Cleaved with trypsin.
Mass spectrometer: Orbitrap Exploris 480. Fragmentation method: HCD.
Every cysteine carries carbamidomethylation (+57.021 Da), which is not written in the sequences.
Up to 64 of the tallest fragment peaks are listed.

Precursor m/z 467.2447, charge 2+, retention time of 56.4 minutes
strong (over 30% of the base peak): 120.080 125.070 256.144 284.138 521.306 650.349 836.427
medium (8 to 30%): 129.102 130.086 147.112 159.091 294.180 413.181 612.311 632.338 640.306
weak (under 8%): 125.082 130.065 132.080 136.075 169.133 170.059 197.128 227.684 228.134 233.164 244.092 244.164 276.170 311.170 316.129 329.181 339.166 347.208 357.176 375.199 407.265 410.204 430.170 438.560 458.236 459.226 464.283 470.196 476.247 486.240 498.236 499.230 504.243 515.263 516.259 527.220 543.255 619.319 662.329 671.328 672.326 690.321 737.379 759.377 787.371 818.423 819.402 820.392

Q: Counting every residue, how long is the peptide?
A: Residues: 8.

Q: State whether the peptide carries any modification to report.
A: Nope.

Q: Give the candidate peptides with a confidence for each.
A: PWEGGLFK, high, 99%

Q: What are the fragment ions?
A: 120.080 is imm F | 129.102 is y1-H2O+ | 130.086 is y1-NH3+ | 147.112 is y1+ | 159.091 is imm W | 228.134 is GGL internal | 244.092 is EGG internal | 256.144 is a2+ | 276.170 is y2-H2O+ | 284.138 is b2+ | 294.180 is y2+ | 316.129 is WE internal | 357.176 is EGGL internal | 375.199 is GGLF internal | 407.265 is y3+ | 410.204 is y7-NH3++ | 413.181 is b3+ | 430.170 is WEGG internal | 458.236 is parent-H2O++ | 464.283 is y4+ | 499.230 is a5+ | 521.306 is y5+ | 527.220 is b5+ | 612.311 is a6+ | 632.338 is y6-H2O+ | 640.306 is b6+ | 650.349 is y6+ | 759.377 is a7+ | 787.371 is b7+ | 818.423 is y7-H2O+ | 819.402 is y7-NH3+ | 836.427 is y7+